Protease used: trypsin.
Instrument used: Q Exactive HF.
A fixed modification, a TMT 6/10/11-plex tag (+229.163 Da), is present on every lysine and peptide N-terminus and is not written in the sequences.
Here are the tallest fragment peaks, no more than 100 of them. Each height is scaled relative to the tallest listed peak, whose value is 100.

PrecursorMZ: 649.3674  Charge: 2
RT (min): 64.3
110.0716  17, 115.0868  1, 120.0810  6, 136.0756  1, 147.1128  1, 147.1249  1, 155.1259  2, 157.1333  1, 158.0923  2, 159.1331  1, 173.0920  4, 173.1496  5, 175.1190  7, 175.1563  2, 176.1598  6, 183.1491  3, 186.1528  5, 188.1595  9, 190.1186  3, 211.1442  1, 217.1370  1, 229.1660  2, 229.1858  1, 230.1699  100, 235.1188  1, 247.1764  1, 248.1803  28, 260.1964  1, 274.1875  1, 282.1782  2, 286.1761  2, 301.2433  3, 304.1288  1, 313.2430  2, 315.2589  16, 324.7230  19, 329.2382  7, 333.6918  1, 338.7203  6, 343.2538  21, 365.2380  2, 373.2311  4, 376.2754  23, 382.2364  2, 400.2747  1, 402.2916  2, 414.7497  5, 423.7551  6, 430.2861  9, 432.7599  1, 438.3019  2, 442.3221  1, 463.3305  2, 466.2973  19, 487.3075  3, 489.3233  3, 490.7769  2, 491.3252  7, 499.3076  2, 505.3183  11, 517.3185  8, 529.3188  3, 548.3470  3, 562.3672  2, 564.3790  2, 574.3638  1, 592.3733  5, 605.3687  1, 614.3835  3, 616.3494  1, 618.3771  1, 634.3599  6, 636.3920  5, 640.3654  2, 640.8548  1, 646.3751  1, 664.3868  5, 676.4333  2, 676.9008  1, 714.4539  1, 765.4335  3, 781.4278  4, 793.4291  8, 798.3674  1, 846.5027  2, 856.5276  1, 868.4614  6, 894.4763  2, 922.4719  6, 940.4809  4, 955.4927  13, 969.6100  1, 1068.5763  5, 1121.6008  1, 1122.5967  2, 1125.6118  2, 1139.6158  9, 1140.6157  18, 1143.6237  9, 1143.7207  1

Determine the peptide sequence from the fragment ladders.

Since the precursor at m/z 649.3674 has charge 2+, its neutral mass is 1296.720 Da.

Here is the y series, read from the C-terminus and starting from water plus a proton (19.018):
y1 376.2754: +357.2576 = K(+229.16)
y2 505.3183: +129.0429 = E
y3 634.3599: +129.0416 = E
y4 781.4278: +147.0679 = F
y5 868.4614: +87.0336 = S
y6 955.4927: +87.0313 = S
From the last y ion to the whole peptide (MH+): 342.23 = L/I with the terminal +229.16

Take a proton (1.007) as the start and read the b series from the N-terminus:
b1 343.2538: +342.2465 = L/I with the terminal +229.16
b2 430.2861: +87.0323 = S
b3 517.3185: +87.0324 = S
b4 664.3868: +147.0683 = F
b5 793.4291: +129.0423 = E
b6 922.4719: +129.0428 = E
Mass difference, last b ion to MH+ minus H2O: 357.25 = K(+229.16)

The sequence assigned to this spectrum is LSSFEEK, and its computed mass is 1296.733 Da. Caveat: nothing in these steps tells L from I.

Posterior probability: 0.99
Assignments: 376.2754 [y1], 505.3183 [y2], 634.3599 [y3], 781.4278 [y4], 868.4614 [y5], 955.4927 [y6], 343.2538 [b1], 430.2861 [b2], 517.3185 [b3], 664.3868 [b4], 793.4291 [b5], 922.4719 [b6], 487.3075 [y2-H2O], 616.3494 [y3-H2O], 499.3076 [b3-H2O], 646.3751 [b4-H2O], 315.2589 [a1], 402.2916 [a2], 489.3233 [a3], 636.3920 [a4], 765.4335 [a5], 894.4763 [a6], 640.3654 [precursor-H2O 2+], 640.8548 [precursor-NH3 2+], 120.0810 [imm. F], 230.1699 [whole tag]